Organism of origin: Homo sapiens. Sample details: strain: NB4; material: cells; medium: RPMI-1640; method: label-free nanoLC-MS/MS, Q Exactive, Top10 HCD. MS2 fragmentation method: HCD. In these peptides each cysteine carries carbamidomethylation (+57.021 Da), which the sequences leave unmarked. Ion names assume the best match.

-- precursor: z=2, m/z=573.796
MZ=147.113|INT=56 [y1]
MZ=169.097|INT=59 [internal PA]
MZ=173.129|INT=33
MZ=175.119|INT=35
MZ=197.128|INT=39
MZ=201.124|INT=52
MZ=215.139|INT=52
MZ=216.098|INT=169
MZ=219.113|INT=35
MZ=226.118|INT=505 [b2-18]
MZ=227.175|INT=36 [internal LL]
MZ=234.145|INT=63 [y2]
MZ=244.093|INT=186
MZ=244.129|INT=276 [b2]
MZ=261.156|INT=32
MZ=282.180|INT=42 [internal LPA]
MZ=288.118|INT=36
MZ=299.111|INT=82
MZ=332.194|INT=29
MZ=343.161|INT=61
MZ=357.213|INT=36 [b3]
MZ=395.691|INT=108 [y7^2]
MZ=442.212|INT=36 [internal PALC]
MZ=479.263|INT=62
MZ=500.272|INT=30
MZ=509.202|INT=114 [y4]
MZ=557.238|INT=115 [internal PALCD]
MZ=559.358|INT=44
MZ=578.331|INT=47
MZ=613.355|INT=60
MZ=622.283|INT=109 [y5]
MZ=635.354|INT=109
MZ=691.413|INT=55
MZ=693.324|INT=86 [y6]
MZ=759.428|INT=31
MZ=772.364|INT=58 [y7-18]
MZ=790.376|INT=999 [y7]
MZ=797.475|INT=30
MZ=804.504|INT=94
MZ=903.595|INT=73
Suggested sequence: (+43.01)-SLLPALCDSK
Probability correct: 99%
Formula: C48H83N13O17S
Matched intensity: 65%
From protein: DNA repair nuclease/redox regulator APEX1 (APEX1, P27695)
Location: 290-299
Residues whose order the peaks leave open: S1-L2, C7-D8